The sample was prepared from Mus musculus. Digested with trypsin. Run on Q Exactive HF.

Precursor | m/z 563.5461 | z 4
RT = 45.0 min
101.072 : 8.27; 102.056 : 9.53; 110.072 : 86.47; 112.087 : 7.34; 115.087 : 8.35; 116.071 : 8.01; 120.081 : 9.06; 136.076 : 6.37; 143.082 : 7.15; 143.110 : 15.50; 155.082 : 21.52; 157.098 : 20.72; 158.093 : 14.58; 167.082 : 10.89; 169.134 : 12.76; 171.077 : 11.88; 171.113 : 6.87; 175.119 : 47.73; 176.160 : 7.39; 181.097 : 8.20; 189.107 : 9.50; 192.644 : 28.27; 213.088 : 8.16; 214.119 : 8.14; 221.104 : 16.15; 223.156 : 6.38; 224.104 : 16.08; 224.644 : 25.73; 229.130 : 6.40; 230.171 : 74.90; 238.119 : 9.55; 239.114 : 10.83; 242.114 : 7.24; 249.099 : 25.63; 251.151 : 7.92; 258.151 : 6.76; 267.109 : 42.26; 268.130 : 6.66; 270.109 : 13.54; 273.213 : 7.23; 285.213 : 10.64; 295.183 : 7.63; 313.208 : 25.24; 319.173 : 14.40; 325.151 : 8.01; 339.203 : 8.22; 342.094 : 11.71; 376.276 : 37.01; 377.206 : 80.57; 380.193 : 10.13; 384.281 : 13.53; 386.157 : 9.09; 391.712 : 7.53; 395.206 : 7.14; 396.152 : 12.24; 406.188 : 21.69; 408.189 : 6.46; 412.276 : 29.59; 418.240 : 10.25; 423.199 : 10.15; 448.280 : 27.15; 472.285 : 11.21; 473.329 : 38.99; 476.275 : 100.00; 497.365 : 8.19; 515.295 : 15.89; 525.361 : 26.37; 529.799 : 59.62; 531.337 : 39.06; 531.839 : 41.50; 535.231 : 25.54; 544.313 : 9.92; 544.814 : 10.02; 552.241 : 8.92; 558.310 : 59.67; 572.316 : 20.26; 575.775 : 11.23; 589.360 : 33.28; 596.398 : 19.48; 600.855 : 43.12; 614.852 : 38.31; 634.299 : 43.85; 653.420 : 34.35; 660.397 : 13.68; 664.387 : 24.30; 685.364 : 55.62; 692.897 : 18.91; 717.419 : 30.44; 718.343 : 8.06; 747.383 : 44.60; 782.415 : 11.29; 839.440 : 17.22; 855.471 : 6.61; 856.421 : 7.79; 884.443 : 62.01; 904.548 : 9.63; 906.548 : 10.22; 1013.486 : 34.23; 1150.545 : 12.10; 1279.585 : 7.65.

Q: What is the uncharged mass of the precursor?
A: 2250.155 Da, i.e. (m/z − 1.00728) × 4.

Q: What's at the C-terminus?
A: R, that is, arginine.

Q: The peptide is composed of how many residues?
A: Peptide length = 18 residues.

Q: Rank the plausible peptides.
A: [TMT6plex]-M[Oxidation]VLAGVGVEHEHLVEC[Carbamidomethyl]AR (prob. 99%)

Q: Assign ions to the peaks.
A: imm E (102.056) | imm H (110.072) | imm R-NH3 (112.087) | y1-NH3 (158.093) | y1 (175.119) | int(GVG) (214.119) | y2-NH3 (229.130) | whole tag (230.171) | b1 (377.206) | int(EHL) (380.193) | int(EHE) (396.152) | y3 (406.188) | b2-CH4SO (412.276) | int(GVEH) (423.199) | a2 (448.280) | b2 (476.275) | b3-CH4SO (525.361) | y4 (535.231) | y9++ (575.775) | b3 (589.360) | b4-CH4SO (596.398) | y5 (634.299) | b5-CH4SO (653.420) | b4 (660.397) | b5 (717.419) | y12++ (718.343) | y6 (747.383) | y7 (884.443) | y8 (1013.486) | y9 (1150.545) | y10 (1279.585)

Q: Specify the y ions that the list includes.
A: y1, y3, y4, y5, y6, y7, y8, y9, y10 and y12.

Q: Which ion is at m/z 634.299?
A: The peak at m/z 634.299 belongs to y5, i.e. the last 5 residues (VECAR), charge 1+.

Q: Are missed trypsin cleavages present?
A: None present.

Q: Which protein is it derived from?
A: Mitochondrial-processing peptidase subunit alpha (Pmpca, Q9DC61), residues 250 to 267.